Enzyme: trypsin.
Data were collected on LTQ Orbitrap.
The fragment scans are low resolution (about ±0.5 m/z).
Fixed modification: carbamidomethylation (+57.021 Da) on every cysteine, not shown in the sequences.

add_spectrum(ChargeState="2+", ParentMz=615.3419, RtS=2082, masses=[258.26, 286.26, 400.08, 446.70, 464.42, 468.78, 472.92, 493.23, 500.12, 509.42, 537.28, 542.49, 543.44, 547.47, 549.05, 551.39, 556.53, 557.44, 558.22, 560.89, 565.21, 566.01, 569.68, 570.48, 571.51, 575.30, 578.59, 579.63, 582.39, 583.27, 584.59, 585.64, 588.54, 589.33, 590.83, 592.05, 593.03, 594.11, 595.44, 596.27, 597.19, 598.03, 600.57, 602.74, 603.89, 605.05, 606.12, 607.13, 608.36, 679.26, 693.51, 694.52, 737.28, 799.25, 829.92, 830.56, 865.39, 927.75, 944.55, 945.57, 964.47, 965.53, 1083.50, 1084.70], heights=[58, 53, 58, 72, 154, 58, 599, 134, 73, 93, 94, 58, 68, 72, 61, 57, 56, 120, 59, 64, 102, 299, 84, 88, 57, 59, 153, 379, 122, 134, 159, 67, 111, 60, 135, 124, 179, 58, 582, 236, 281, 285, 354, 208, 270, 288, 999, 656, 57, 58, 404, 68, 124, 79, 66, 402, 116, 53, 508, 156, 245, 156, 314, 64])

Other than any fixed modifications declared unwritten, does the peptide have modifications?
Yes. To be listed: a heavy SILAC label on K10.

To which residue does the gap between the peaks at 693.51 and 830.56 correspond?
Spacing 137.05 -> histidine (H), residue mass 137.06.

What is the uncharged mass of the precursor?
1228.669 Da, from (m/z − 1.00728) × 2.

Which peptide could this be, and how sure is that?
VWNHAEQVLK(+6.02)
Confidence in the match: 99%

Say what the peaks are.
493.23 y(4)+ | 693.51 y(6)+ | 830.56 y(7)+ | 944.55 y(8)+ | 472.92 y(8)++ | 566.01 y(9)++ | 286.26 b(2)+ | 400.08 b(3)+ | 537.28 b(4)+ | 737.28 b(6)+ | 865.39 b(7)+ | 964.47 b(8)+ | 258.26 a(2)+ | 509.42 a(4)+ | 606.12 p-H2O++ | 694.52 y(6)+ iso1 | 945.57 y(8)+ iso1 | 965.53 b(8)+ iso1

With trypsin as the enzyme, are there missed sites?
There are none.

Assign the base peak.
It is p-H2O++ at m/z 606.12: the whole peptide after loss of water.

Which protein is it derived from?
Threonine--tRNA ligase, mitochondrial (MST1, P07236), residues 241 to 250.